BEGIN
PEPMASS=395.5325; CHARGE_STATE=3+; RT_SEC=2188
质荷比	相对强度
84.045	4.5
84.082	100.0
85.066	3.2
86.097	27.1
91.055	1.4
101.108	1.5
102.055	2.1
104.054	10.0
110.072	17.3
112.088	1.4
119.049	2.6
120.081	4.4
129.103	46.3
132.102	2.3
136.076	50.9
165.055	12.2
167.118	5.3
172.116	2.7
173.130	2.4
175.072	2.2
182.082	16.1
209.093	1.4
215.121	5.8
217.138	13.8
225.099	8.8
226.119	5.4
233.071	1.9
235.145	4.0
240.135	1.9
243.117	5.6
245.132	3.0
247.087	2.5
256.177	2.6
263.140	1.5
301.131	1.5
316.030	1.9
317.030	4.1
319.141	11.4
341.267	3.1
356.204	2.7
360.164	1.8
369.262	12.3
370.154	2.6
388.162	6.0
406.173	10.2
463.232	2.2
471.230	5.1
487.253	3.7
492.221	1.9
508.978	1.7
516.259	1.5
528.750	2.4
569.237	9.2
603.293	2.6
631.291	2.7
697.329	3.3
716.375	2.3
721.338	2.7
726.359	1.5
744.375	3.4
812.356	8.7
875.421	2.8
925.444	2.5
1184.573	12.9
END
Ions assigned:
- imm(K-NH3), 84.082
- imm(L/I), 86.097
- a1, 101.108
- imm(M), 104.054
- imm(H), 110.072
- imm(Y), 136.076
- y1, 182.082
- b2-NH3, 243.117
- y2-H2O, 301.131
- y2, 319.141
- b3-NH3, 356.204
- y3-H2O, 388.162
- y3, 406.173
- b4-NH3, 471.230
- internal KYSH, 516.259
- y8^2+, 528.750
- y4, 569.237
- y5, 697.329
- y6, 812.356
- y7, 925.444
- prec, 1184.573
Top candidate: KMLDKYSHY (confident, 99%)
Calculated monoisotopic mass: 1183.5696 Da
Mass error: +5.1 ppm
Organism: Homo sapiens
Observed mass: 1183.576 Da

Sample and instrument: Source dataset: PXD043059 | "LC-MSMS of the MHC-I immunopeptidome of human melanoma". organism=Homo sapiens. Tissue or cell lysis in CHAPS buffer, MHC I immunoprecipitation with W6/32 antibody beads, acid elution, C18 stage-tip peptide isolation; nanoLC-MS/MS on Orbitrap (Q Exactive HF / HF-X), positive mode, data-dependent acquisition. Sample conditions: extract: MHC class I immunoprecipitated peptides. No protease digestion was performed before the peptides were measured.